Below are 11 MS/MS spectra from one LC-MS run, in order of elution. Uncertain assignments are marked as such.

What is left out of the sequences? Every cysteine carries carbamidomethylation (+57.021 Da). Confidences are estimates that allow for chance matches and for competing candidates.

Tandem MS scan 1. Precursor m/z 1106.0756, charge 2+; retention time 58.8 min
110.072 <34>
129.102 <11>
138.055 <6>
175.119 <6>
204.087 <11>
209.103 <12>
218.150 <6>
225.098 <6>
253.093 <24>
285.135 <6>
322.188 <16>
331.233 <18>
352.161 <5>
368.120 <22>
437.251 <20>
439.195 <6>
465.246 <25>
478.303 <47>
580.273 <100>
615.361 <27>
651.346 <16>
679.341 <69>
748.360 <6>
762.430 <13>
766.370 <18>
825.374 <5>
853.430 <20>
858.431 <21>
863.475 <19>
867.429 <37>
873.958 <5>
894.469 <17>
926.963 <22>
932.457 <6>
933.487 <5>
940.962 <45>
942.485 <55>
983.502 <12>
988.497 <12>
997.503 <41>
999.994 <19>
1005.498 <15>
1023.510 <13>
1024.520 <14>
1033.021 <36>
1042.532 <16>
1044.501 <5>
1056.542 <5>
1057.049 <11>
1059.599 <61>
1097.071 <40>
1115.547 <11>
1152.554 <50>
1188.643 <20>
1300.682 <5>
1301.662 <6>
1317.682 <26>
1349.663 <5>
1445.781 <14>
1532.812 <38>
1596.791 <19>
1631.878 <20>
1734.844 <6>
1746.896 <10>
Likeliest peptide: VLDHDVSKEEPVTFHFLAK
Conf.: 0.99
Monoisotopic mass: 2210.1372 Da; Bond coverage: 17 of 18; Residues whose order the peaks leave open: P11-V12
Fragment matches: 218.150 (y2), 331.233 (y3), 478.303 (y4), 615.361 (y5), 762.430 (y6), 863.475 (y7), 1059.599 (y9), 1188.643 (y10), 1317.682 (y11), 1445.781 (y12), 1532.812 (y13), 1631.878 (y14), 1746.896 (y15), 873.958 (y15++), 942.485 (y16++), 999.994 (y17++), 1056.542 (y18++), 465.246 (b4), 580.273 (b5), 679.341 (b6), 766.370 (b7), 894.469 (b8), 1023.510 (b9), 1152.554 (b10), 1596.791 (b14), 867.429 (b15++), 940.962 (b16++), 997.503 (b17++), 1033.021 (b18++), 129.102 (y1-H2O), 933.487 (y16-H2O++), 748.360 (b7-H2O), 1005.498 (b9-H2O), 858.431 (b15-H2O++), 932.457 (b16-NH3++), 988.497 (b17-H2O++), 437.251 (a4), 651.346 (a6), 1097.071 (precursor-H2O++), 225.098 (internal DH-CO), 253.093 (internal DH), 285.135 (internal FH), 352.161 (internal HDV), 368.120 (internal DHD), 439.195 (internal HDVS), 110.072 (imm. H), 1024.520 (b9 iso1), 1057.049 (y18++ iso1)

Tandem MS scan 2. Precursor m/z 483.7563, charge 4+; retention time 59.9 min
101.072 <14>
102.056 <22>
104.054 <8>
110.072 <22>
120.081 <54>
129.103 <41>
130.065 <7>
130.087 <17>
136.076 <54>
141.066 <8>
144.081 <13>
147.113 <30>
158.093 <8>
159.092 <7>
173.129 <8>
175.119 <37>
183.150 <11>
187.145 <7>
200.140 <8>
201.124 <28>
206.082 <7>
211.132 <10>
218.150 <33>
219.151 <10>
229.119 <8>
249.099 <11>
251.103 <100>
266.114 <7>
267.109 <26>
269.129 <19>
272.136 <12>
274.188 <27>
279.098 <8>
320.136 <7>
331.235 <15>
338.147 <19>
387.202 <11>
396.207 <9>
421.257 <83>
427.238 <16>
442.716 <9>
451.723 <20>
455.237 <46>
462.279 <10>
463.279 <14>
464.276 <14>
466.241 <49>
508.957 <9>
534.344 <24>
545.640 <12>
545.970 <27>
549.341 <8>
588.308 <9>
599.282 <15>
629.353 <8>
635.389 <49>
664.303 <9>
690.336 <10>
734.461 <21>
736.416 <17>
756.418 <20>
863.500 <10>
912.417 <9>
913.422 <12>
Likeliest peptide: DYQGPLKEHEVTIFVR via the M+1 peak
Conf.: 0.90
Monoisotopic mass: 1929.9949 Da; Bond coverage: 10 of 15; Residues whose order the peaks leave open: D1-Y2, G4-L6, K7-H9
Fragment matches: 175.119 (y1), 274.188 (y2), 421.257 (y3), 211.132 (y3++), 534.344 (y4), 635.389 (y5), 734.461 (y6), 863.500 (y7), 629.353 (y10++), 508.957 (y13+++), 279.098 (b2), 599.282 (b10++), 158.093 (y1-NH3), 690.336 (b12-H2O++), 251.103 (a2), 173.129 (internal VT-CO), 201.124 (internal VT), 229.119 (internal EV), 249.099 (internal EH-H2O), 267.109 (internal EH), 101.072 (imm. Q), 102.056 (imm. E), 110.072 (imm. H), 120.081 (imm. F), 136.076 (imm. Y)

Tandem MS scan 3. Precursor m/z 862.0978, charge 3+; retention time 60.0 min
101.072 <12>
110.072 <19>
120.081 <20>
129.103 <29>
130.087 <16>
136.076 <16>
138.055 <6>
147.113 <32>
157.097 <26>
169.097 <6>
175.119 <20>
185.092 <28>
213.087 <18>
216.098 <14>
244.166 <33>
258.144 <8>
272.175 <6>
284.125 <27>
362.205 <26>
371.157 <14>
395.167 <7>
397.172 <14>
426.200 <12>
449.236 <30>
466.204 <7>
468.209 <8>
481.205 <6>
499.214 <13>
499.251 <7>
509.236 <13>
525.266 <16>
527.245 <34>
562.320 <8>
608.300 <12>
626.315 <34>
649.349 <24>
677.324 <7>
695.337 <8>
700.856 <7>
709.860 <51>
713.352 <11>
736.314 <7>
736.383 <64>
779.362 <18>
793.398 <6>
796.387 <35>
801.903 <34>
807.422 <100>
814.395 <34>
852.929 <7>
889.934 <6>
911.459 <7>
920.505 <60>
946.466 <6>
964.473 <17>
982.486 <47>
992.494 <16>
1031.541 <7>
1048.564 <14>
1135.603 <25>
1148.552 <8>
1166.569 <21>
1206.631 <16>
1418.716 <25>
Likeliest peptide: TPNN(deam)VVSTPAPSPDASQLASSLSSQK
Conf.: 0.60
Other contenders: TPN(deam)NVVSTPAPSPDASQLASSLSSQK [0.40]
Localization is not certain.
Fragment matches, taking the likeliest candidate: 147.113 (y1), 362.205 (y3), 449.236 (y4), 562.320 (y5), 649.349 (y6), 736.383 (y7), 807.422 (y8), 920.505 (y9), 1048.564 (y10), 1135.603 (y11), 1206.631 (y12), 1418.716 (y14), 709.860 (y14++), 801.903 (y16++), 527.245 (b5), 626.315 (b6), 713.352 (b7), 814.395 (b8), 982.486 (b10), 1166.569 (b12), 129.103 (y1-H2O), 130.087 (y1-NH3), 258.144 (y2-NH3), 1031.541 (y10-NH3), 700.856 (y14-H2O++), 509.236 (b5-H2O), 608.300 (b6-H2O), 695.337 (b7-H2O), 796.387 (b8-H2O), 964.473 (b10-H2O), 1148.552 (b12-H2O), 499.251 (a5), 157.097 (internal PS-CO), 169.097 (internal PA), 185.092 (internal PS), 213.087 (internal PD), 216.098 (internal SQ), 284.125 (internal PDA), 371.157 (internal SPDA), 397.172 (internal PSPD), 426.200 (internal PNN(deam)V), 468.209 (internal PSPDA), 499.214 (internal PDASQ), 525.266 (internal PNN(deam)VV), 101.072 (imm. Q)

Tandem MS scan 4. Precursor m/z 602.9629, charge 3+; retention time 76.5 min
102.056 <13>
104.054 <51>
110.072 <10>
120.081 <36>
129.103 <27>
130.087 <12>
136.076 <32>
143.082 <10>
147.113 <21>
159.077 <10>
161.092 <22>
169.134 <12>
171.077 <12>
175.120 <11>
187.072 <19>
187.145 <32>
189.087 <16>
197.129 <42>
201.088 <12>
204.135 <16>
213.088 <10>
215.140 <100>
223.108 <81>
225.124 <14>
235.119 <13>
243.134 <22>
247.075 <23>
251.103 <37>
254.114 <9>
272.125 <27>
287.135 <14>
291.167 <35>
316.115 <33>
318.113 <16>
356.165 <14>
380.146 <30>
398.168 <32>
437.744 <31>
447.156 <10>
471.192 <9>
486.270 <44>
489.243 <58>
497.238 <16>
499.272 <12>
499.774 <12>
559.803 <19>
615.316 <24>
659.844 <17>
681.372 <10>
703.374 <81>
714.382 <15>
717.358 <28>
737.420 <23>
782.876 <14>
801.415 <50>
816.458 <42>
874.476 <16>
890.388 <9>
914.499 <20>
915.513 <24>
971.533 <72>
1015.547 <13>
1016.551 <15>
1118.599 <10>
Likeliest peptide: ELMDAEFPHSFLVSGK
Conf.: 0.99
Monoisotopic mass: 1805.8658 Da; Bond coverage: 10 of 15; Residues whose order the peaks leave open: E1-L2, A5-E6, S10-V13
Fragment matches: 147.113 (y1), 204.135 (y2), 291.167 (y3), 737.420 (y7), 874.476 (y8), 437.744 (y8++), 971.533 (y9), 486.270 (y9++), 1118.599 (y10), 559.803 (y10++), 659.844 (y12++), 717.358 (y13++), 782.876 (y14++), 243.134 (b2), 129.103 (y1-H2O), 130.087 (y1-NH3), 615.316 (y11-H2O++), 225.124 (b2-H2O), 356.165 (b3-H2O), 471.192 (b4-H2O), 102.056 (a1), 215.140 (a2), 159.077 (internal DA-CO), 187.072 (internal DA), 201.088 (internal AE), 235.119 (internal PH), 247.075 (internal MD), 316.115 (internal DAE), 318.113 (internal MDA), 447.156 (internal MDAE), 681.372 (internal PHSFLV), 104.054 (imm. M), 110.072 (imm. H), 120.081 (imm. F)

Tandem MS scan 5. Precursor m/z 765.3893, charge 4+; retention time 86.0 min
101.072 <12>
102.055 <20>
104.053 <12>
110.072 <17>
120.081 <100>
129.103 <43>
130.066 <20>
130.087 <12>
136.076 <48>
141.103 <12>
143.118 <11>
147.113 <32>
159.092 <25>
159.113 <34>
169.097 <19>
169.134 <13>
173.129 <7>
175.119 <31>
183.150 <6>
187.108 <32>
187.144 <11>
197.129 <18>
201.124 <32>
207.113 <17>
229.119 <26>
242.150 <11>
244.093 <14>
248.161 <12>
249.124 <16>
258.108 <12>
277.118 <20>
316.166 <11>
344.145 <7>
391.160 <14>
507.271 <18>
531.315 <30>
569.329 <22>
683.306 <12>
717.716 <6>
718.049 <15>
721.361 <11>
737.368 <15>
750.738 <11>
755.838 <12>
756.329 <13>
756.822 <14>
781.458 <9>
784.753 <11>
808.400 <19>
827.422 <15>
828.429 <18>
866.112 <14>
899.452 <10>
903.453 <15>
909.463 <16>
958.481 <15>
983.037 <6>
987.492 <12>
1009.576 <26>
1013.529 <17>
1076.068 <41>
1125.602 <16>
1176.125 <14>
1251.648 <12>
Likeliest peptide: VSFENMTVGEESKQEQLILDHLPSVTK
Conf.: 0.90
Monoisotopic mass: 3057.5329 Da; Bond coverage: 11 of 26; Residues whose order the peaks leave open: V1-S2, F3-E4, N5-M6, G9-E10, E11-I18, L19-D20, H21-L22, P23-V25
Fragment matches: 147.113 (y1), 248.161 (y2), 531.315 (y5), 781.458 (y7), 1009.576 (y9), 983.037 (y17++), 1076.068 (y19++), 717.716 (y19+++), 1125.602 (y20++), 750.738 (y20+++), 1176.125 (y21++), 866.112 (y23+++), 187.108 (b2), 129.103 (y1-H2O), 130.087 (y1-NH3), 169.097 (b2-H2O), 316.166 (b3-H2O), 159.113 (a2), 391.160 (internal FEN), 101.072 (imm. Q), 102.055 (imm. E), 104.053 (imm. M), 110.072 (imm. H), 120.081 (imm. F), 718.049 (y19+++ iso1)

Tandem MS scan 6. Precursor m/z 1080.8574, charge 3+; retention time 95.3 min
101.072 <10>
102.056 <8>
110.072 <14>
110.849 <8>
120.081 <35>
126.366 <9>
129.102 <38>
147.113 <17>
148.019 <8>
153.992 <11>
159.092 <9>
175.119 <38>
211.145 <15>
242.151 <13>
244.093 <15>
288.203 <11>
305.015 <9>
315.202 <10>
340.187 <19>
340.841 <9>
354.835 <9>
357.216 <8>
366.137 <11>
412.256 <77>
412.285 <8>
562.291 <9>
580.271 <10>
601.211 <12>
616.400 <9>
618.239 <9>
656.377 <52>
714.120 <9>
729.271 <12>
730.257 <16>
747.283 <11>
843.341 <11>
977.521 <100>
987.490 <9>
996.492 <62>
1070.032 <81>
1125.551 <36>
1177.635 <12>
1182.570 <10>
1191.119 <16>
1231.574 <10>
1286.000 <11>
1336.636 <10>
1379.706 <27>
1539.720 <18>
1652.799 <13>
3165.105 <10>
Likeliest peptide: ASTDNEELLQFPLELCSDSLPSHPFPPAK via the M+1 peak
Conf.: 0.90
Monoisotopic mass: 3238.5492 Da; Bond coverage: 13 of 28; Residues whose order the peaks leave open: A1-E6, L8-Q10, P12-E14, S17-D18, S19-L20, P21-H23, P24-F25, P27-A28
Fragment matches: 147.113 (y1), 315.202 (y3), 412.256 (y4), 656.377 (y6), 977.521 (y9), 1177.635 (y11), 1379.706 (y13), 1539.720 (y14), 1652.799 (y15), 996.492 (y18++), 1070.032 (y19++), 618.239 (b6), 747.283 (b7), 129.102 (y1-H2O), 987.490 (y18-H2O++), 1125.551 (y20-NH3++), 601.211 (b6-NH3), 729.271 (b7-H2O), 730.257 (b7-NH3), 843.341 (b8-NH3), 211.145 (internal PL), 242.151 (internal LQ), 244.093 (internal NE), 340.187 (internal PLE), 101.072 (imm. Q), 102.056 (imm. E), 110.072 (imm. H), 120.081 (imm. F)

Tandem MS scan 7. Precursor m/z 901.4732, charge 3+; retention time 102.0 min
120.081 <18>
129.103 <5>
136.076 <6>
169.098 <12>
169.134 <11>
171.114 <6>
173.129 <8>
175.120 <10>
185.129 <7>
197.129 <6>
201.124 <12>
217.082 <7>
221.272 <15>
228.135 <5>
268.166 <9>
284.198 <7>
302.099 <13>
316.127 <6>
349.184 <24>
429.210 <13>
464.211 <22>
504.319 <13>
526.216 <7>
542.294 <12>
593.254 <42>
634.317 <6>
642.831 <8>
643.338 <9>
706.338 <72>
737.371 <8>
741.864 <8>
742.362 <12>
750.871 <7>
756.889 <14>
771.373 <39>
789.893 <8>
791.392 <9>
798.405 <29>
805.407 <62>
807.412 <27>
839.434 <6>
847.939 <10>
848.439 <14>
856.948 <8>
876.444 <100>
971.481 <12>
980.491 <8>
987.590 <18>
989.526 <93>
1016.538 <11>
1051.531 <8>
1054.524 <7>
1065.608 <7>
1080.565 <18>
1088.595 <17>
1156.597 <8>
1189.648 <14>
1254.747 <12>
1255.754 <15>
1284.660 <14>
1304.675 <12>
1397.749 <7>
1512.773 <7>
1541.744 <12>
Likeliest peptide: ISNNITLREDQLDTVLAVLEDSSR via the M+1 peak
Conf.: 0.90
Monoisotopic mass: 2700.3930 Da; Bond coverage: 17 of 23; Residues whose order the peaks leave open: I1-S2, L7-D10
Fragment matches: 175.120 (y1), 349.184 (y3), 464.211 (y4), 593.254 (y5), 706.338 (y6), 805.407 (y7), 876.444 (y8), 989.526 (y9), 1088.595 (y10), 1189.648 (y11), 1304.675 (y12), 1080.565 (y19++), 201.124 (b2), 429.210 (b4), 542.294 (b5), 643.338 (b6), 1156.597 (b10), 1284.660 (b11), 642.831 (b11++), 1397.749 (b12), 1512.773 (b13), 756.889 (b13++), 807.412 (b14++), 856.948 (b15++), 634.317 (b11-NH3++), 798.405 (b14-H2O++), 847.939 (b15-H2O++), 848.439 (b15-NH3++), 173.129 (a2), 171.114 (internal AV), 185.129 (internal LA), 217.082 (internal DT), 228.135 (internal NI), 284.198 (internal VLA), 316.127 (internal SNN)

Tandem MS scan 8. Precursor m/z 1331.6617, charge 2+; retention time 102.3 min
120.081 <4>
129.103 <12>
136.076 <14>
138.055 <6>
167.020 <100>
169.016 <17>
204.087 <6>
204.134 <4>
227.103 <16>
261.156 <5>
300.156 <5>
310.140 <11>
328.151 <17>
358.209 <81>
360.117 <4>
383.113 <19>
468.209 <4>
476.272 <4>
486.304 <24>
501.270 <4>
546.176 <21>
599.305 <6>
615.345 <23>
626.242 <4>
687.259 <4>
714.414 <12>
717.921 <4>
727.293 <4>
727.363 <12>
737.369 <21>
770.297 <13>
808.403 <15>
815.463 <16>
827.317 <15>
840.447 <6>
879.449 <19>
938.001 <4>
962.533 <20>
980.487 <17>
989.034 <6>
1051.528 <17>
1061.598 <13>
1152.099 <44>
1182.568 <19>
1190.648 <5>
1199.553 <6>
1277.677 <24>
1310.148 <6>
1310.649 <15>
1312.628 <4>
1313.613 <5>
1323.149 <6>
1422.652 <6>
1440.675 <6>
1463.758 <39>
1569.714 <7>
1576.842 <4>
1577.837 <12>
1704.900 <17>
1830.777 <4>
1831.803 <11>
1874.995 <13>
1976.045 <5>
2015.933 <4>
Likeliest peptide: (carb)-GGSDPETTGIQIWSEVFTVEKPGGK
Conf.: 0.90
Monoisotopic mass: 2661.2922 Da; Bond coverage: 17 of 24; Residues whose order the peaks leave open: G1-D4, P5-T7, G9-I10, G24-K25
Fragment matches: 204.134 (y2), 261.156 (y3), 358.209 (y4), 486.304 (y5), 615.345 (y6), 714.414 (y7), 815.463 (y8), 962.533 (y9), 1061.598 (y10), 1190.648 (y11), 1277.677 (y12), 1463.758 (y13), 1576.842 (y14), 1704.900 (y15), 1874.995 (y17), 938.001 (y17++), 1976.045 (y18), 1152.099 (y21++), 360.117 (b4), 687.259 (b7), 1199.553 (b12), 129.103 (y1-H2O), 770.297 (b8-H2O), 827.317 (b9-H2O), 1323.149 (precursor-NH3++), 227.103 (internal PE), 310.140 (internal PET-H2O), 328.151 (internal PET), 599.305 (internal PETTGI), 120.081 (imm. F)

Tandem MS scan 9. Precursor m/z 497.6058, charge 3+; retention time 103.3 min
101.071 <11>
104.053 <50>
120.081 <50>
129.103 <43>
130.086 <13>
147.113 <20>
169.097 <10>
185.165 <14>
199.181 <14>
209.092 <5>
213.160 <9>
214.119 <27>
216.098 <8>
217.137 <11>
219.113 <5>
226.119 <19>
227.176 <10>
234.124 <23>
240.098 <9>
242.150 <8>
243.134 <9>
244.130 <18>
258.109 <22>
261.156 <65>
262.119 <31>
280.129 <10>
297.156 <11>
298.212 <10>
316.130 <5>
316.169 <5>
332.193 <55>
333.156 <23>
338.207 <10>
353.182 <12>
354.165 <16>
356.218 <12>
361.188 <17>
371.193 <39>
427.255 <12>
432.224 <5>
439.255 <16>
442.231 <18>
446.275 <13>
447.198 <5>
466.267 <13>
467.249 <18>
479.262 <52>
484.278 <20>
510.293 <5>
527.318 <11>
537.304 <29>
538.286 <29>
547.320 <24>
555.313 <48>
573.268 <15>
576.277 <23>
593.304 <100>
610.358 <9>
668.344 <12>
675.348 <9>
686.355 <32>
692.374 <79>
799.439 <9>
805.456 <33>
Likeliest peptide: QELLAMLVNFANK
Conf.: 0.99
Monoisotopic mass: 1489.7963 Da; Bond coverage: 11 of 12; Residues whose order the peaks leave open: Q1-E2
Fragment matches: 147.113 (y1), 261.156 (y2), 332.193 (y3), 479.262 (y4), 593.304 (y5), 297.156 (y5++), 692.374 (y6), 805.456 (y7), 258.109 (b2), 371.193 (b3), 484.278 (b4), 555.313 (b5), 686.355 (b6), 799.439 (b7), 129.103 (y1-H2O), 130.086 (y1-NH3), 244.130 (y2-NH3), 576.277 (y5-NH3), 675.348 (y6-NH3), 240.098 (b2-H2O), 353.182 (b3-H2O), 354.165 (b3-NH3), 466.267 (b4-H2O), 467.249 (b4-NH3), 537.304 (b5-H2O), 538.286 (b5-NH3), 668.344 (b6-H2O), 101.071 (a1), 527.318 (a5), 185.165 (internal LV-CO), 199.181 (internal LL-CO), 213.160 (internal LV), 214.119 (internal VN), 219.113 (internal FA), 227.176 (internal LL), 234.124 (internal NF-CO), 243.134 (internal EL), 262.119 (internal NF), 298.212 (internal LLA), 316.169 (internal LAM), 333.156 (internal NFA), 338.207 (internal ELL-H2O), 356.218 (internal ELL), 361.188 (internal VNF), 427.255 (internal ELLA), 432.224 (internal VNFA), 447.198 (internal NFAN), 104.053 (imm. M), 120.081 (imm. F)

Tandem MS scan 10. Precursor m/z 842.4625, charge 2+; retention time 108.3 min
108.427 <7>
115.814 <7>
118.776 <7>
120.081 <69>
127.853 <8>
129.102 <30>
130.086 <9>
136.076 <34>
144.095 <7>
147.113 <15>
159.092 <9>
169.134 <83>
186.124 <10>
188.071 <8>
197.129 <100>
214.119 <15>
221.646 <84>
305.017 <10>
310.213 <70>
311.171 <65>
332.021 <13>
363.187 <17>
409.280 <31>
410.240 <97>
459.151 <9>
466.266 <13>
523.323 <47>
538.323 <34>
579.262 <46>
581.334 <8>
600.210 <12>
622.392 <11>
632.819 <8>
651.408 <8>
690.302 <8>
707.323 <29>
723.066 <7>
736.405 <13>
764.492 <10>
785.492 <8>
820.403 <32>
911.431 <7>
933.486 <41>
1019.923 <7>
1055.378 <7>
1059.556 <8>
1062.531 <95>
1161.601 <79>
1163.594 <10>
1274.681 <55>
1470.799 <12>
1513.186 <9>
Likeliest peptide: (carb)-GLPVLVELLQSETDK
Conf.: 0.99
Monoisotopic mass: 1682.9091 Da; Bond coverage: 11 of 14; Residues whose order the peaks leave open: G1-L2, S11-E12, T13-D14
Fragment matches: 147.113 (y1), 363.187 (y3), 579.262 (y5), 707.323 (y6), 820.403 (y7), 933.486 (y8), 1062.531 (y9), 1161.601 (y10), 1274.681 (y11), 1470.799 (y13), 214.119 (b2), 311.171 (b3), 410.240 (b4), 523.323 (b5), 622.392 (b6), 129.102 (y1-H2O), 130.086 (y1-NH3), 186.124 (a2), 169.134 (internal PV-CO), 197.129 (internal PV), 310.213 (internal LPV), 409.280 (internal PVLV), 538.323 (internal PVLVE), 651.408 (internal PVLVEL)

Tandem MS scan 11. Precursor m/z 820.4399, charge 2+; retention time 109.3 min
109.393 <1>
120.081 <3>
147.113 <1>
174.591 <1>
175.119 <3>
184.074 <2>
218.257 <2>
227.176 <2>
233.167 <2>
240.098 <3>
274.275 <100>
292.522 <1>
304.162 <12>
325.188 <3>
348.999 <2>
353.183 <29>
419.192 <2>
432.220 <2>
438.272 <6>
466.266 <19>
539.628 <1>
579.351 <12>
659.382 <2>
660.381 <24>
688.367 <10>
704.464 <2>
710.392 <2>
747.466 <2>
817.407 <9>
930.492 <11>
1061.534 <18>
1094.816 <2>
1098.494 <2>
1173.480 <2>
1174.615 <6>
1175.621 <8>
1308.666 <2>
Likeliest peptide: (pyro)-QQLLLMLEGLVDER
Conf.: 0.99
Monoisotopic mass: 1638.8651 Da; Bond coverage: 10 of 13; Residues whose order the peaks leave open: Q1-Q2, G9-V11
Fragment matches: 175.119 (y1), 304.162 (y2), 419.192 (y3), 688.367 (y6), 817.407 (y7), 930.492 (y8), 1061.534 (y9), 1174.615 (y10), 240.098 (b2), 353.183 (b3), 466.266 (b4), 579.351 (b5), 710.392 (b6), 325.188 (a3), 438.272 (a4), 227.176 (internal LL), 1175.621 (y10 iso1)

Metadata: Sample origin: Homo sapiens. Recorded for this sample: material: kidney tissue; method: LC-MS/MS, Q Exactive HF. Protease for the digest: trypsin. Precursor fragmentation: HCD.